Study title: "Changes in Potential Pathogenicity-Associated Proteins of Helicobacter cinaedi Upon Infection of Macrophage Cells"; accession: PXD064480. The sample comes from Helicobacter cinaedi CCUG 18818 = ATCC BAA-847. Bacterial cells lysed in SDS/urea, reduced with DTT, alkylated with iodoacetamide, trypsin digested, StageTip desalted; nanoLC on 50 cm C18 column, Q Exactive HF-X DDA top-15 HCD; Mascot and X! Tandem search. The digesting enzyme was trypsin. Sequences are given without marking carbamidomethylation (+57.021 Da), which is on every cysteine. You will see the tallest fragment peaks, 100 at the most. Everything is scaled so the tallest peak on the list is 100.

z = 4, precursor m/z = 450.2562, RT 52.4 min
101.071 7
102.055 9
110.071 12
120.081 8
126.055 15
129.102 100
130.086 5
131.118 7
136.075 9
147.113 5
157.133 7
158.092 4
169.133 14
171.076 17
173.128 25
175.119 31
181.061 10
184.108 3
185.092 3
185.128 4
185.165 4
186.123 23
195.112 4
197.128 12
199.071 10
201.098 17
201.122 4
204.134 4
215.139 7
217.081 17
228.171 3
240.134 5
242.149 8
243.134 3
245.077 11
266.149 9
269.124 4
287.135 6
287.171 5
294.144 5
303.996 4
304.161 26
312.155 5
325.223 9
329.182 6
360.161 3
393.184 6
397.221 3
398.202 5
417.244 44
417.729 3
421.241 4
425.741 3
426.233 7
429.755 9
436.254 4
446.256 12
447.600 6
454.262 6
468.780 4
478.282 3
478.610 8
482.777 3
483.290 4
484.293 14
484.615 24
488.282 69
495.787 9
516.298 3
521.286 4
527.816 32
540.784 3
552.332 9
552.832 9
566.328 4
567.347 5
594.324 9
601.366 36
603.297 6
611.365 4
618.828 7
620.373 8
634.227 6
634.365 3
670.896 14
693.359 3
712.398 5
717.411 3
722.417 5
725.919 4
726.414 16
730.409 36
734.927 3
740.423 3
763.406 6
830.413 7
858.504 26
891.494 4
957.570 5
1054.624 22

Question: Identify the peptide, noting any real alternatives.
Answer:
#1 ESLQTGKPVKEIALER (almost certain)

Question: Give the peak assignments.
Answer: 175.119: y1 +R; 304.161: y2 +E; 417.244: y3 +L; 488.282: y4 +A; 601.366: y5 +I; 730.409: y6 +E; 858.504: y7 +K; 429.755: y7(2+); 957.570: y8 +V; 1054.624: y9 +P; 527.816: y9(2+); 620.373: y11(2+) +GK; 670.896: y12(2+) +T; 447.600: y12(3+); 734.927: y13(2+) +Q; 217.081: b2 +ES; 158.092: y1-NH3; 287.135: y2-NH3; 712.398: y6-H2O; 421.241: y7-NH3(2+); 611.365: y11-H2O(2+); 725.919: y13-H2O(2+); 726.414: y13-NH3(2+); 199.071: b2-H2O; 312.155: b3-H2O; 102.055: a1; 157.133: int. IA-CO; 169.133: int. PV-CO; 173.128: int. SL-CO; 185.128: int. IA; 186.123: int. GK; 197.128: int. PV; 201.122: int. SL; 215.139: int. EI-CO; 228.171: int. VK; 242.149: int. LQ; 243.134: int. EI; 287.171: int. TGK; 325.223: int. KPV; 329.182: int. SLQ; 454.262: int. PVKE; 567.347: int. PVKEI; 101.071: Imm-Q

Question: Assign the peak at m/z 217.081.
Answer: The peak at m/z 217.081 belongs to b2, i.e. the first 2 residues (ES), charge 1+.

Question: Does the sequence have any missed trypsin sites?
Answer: missed=1; after K10.

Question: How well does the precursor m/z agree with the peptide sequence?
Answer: Against the calculated m/z of 450.2572, the error is -2.2 ppm.